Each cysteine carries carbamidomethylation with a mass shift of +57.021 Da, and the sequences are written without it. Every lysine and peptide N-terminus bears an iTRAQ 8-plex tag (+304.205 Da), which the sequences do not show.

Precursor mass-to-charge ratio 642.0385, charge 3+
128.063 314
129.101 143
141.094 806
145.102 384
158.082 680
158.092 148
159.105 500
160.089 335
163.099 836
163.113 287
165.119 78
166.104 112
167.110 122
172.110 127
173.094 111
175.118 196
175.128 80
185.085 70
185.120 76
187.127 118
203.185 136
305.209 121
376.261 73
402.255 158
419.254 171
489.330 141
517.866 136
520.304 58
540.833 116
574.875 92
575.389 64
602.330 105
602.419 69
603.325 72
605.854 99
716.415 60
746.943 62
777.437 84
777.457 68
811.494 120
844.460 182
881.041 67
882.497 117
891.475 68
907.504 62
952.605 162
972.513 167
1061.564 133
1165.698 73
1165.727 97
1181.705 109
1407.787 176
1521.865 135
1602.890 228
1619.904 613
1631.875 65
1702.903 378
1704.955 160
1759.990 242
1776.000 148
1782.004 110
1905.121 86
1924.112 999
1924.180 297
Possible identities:
* NTKQEIAEINR (prob. 0.90)
Chemical formula: C68[13C]14H142N24[15N]2O26; Mass error: -3.2 ppm; Intensity explained: 19%; Bond coverage: 6 of 10; Neutral mass: 1923.094 Da; Residues the ladder does not order: E5-I6, A7-N10
What each peak is: 158.092: y1-17 | 175.118: y1 | 419.254: b1 | 520.304: b2 | 540.833: b4^2 | 602.330: y5 | 844.460: y7 | 952.605: b3 | 972.513: y8 | 1924.112: prec

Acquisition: This one is from Mus musculus. Sample conditions: genotype: wild type; material: skeletal muscle; extract: bead-bound proteins from SOD1 pull-down. Protease used: trypsin. Mass spectrometer used: 5800 TOF/TOF.